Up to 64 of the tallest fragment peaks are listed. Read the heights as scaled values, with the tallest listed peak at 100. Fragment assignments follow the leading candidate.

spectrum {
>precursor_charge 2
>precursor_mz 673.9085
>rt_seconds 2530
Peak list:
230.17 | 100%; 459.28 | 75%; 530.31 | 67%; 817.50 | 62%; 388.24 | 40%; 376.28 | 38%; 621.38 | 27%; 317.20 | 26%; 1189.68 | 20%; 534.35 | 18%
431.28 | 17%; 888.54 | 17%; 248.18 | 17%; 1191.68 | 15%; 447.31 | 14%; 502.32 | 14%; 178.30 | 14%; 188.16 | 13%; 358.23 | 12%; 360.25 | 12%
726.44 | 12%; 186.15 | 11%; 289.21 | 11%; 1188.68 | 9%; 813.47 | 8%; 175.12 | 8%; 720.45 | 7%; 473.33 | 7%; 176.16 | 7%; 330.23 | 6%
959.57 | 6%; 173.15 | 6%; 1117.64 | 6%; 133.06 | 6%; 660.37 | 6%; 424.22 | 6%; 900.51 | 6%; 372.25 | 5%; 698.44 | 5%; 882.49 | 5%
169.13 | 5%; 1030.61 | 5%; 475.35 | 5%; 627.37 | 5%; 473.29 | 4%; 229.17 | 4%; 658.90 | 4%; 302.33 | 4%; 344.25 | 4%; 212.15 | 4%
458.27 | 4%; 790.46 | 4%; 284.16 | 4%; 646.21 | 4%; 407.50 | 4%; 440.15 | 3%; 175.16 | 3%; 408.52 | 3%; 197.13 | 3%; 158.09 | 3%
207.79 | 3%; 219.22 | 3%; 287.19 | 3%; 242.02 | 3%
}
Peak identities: [(376.28, "y1"), (447.31, "y2"), (534.35, "y3"), (621.38, "y4"), (888.54, "y7"), (372.25, "b2"), (459.28, "b3"), (726.44, "b6"), (813.47, "b7"), (900.51, "b8"), (882.49, "b8-H2O"), (344.25, "a2"), (431.28, "a3"), (698.44, "a6"), (230.17, "intact tag")]
Best candidate: (+229.16)-AASPLGSSAK(+229.16), 99%
Formula: C53[13C]8H105N13[15N]2O18
Explained intensity: 41%
Bond coverage: 6 of 9
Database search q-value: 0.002
Neutral mass: 1345.802 Da
Order not fixed by the main ion series: A1-A2, P4-G6

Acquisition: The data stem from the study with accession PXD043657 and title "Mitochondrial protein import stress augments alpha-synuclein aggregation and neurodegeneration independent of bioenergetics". This sample is of Mus musculus origin. Sample details: material: spinal cord, Triton X-100 insoluble fraction; extract: 0.5% Triton X-100 insoluble fraction. The protease used was trypsin. Spectrometer: Orbitrap Fusion Lumos.